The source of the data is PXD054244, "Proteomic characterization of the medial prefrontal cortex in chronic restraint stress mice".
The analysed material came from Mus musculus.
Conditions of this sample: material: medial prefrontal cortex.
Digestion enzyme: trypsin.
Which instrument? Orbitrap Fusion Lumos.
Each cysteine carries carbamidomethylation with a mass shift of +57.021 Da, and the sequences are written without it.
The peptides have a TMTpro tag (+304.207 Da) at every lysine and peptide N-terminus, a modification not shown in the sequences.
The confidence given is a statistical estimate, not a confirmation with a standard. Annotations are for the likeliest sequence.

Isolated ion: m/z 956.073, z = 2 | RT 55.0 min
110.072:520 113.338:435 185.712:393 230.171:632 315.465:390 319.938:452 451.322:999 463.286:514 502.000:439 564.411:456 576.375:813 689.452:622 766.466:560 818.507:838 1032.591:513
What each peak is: 451.322 [y1+] | 463.286 [b2+] | 564.411 [y2+] | 576.375 [b3+] | 689.452 [b4+] | 766.466 [y4+] | 818.507 [b5+] | 1032.591 [b7+]
Leading candidate: ASLIEVDLSDLK
Certainty: near certain
Mods: only the fixed ones
Share of listed intensity explained: 62%
Cleavages seen: 8 of 11
From protein: Calmodulin-regulated spectrin-associated protein 1 (Camsap1, A2AHC3)
Position in protein: 1212-1223
Observed mass: 1910.131 Da